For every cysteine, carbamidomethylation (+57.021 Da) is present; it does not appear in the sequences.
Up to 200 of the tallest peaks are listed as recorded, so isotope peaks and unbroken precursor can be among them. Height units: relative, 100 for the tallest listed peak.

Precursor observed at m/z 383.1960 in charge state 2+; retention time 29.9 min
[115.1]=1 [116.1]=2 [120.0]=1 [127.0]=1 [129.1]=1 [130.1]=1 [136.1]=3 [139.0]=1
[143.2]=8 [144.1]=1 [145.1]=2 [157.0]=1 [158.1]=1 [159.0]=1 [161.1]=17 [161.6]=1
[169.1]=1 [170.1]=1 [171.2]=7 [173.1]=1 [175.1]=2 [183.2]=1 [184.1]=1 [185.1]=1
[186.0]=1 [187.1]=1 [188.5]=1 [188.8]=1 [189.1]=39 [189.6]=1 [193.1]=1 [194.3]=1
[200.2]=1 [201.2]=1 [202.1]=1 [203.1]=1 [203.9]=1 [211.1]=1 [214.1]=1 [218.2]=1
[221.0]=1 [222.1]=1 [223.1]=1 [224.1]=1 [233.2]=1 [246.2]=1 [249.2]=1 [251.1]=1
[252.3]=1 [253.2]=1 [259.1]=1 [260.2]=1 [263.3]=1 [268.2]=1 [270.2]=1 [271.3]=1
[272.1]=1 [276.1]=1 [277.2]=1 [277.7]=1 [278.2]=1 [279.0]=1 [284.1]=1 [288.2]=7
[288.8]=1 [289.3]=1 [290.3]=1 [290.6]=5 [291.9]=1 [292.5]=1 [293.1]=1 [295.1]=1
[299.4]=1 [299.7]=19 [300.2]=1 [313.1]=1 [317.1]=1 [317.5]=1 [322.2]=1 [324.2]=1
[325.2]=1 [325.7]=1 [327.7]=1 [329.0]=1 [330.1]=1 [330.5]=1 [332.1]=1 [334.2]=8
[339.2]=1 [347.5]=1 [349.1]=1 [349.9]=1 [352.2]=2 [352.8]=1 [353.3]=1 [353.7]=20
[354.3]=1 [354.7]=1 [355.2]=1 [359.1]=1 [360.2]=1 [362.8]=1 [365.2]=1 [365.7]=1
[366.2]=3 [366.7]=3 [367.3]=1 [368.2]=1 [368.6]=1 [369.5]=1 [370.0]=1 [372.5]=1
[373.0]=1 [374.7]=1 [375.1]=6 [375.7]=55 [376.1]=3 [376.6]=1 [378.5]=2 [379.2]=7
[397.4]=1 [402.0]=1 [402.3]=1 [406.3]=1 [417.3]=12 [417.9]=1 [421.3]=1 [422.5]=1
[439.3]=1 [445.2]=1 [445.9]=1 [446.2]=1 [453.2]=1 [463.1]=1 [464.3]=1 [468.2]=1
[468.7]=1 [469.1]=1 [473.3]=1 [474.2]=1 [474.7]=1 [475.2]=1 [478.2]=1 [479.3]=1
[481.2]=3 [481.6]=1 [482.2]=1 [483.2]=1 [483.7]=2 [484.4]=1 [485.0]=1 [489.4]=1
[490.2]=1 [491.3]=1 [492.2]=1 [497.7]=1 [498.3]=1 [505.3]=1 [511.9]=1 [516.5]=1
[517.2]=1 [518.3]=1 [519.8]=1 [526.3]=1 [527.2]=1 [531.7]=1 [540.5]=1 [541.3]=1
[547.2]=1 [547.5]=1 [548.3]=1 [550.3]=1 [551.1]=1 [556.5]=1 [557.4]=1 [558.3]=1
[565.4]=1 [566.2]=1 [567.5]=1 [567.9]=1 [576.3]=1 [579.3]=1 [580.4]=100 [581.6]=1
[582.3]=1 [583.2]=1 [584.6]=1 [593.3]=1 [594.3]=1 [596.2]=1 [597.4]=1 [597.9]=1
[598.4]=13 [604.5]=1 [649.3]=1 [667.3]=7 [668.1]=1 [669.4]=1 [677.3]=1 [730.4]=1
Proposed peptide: [Acetyl]-FSGGSLR (confidence 0.90)
Precursor error: -5.6 ppm
Bonds covered: 4 of 6
Source protein: HNH nuclease domain-containing protein (AB1Y20_013745, A0AB34IH73)
Residues: 2-8
Neutral mass: 764.377 Da
Order not fixed by the main ion series: F1-G3
Peak assignments: b3+ at 334.2, y2+ at 288.2, y3+ at 375.1, y1+ at 175.1

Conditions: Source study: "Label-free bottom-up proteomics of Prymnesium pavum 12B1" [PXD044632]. The sample was obtained from Prymnesium parvum. Recorded for this sample: strain: 12B1; material: lyophilized cell pellet; extract: tryptic peptides (urea/SDS lysate). Enzyme: trypsin. Spectra from Orbitrap Fusion, fragmentation method CID. Fragments were measured at unit resolution, so match them within 0.5 m/z.